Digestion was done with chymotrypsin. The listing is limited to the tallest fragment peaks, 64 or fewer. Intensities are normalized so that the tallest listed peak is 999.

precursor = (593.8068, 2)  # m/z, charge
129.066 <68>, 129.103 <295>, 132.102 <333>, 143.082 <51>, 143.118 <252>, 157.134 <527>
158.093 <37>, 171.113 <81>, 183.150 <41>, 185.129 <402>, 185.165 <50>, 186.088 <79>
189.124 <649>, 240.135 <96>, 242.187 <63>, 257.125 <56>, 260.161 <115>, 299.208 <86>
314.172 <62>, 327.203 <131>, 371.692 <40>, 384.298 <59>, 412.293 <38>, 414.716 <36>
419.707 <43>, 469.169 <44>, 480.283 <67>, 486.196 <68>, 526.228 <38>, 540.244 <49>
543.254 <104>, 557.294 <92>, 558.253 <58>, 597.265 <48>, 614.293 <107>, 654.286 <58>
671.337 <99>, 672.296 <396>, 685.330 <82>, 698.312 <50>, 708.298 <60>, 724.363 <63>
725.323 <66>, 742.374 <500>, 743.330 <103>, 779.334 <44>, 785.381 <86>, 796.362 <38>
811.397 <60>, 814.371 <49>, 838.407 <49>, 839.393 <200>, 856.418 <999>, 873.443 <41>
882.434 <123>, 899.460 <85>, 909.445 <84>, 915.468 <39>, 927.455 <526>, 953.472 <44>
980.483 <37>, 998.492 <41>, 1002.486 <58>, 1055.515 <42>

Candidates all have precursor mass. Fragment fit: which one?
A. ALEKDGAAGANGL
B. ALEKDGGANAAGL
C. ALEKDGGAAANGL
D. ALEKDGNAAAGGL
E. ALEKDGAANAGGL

B - ALEKDGGANAAGL. Tally of matched b and y ions: 9 for A, 15 for B, 12 for C, 9 for D and 9 for E.

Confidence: almost certain
Labelled peaks: 856.418 b9, 189.124 y2, 157.134 a2, 927.455 b10, 742.374 b8, 185.129 b2, 132.102 y1, 839.393 b9-NH3, 260.161 y3, 671.337 b7, 557.294 b5, 899.460 a10, 909.445 b10-H2O, 171.113 y2-H2O, 186.088 internal AN, 129.066 internal GA, 724.363 b8-H2O, 314.172 b3, 1002.486 y11, 257.125 internal ANA, 143.082 internal AA, 838.407 b9-H2O, 419.707 b9-H2O++, 1055.515 b12, 873.443 y10, 998.492 b11, 371.692 b8++, 980.483 b11-H2O, 158.093 internal AN-CO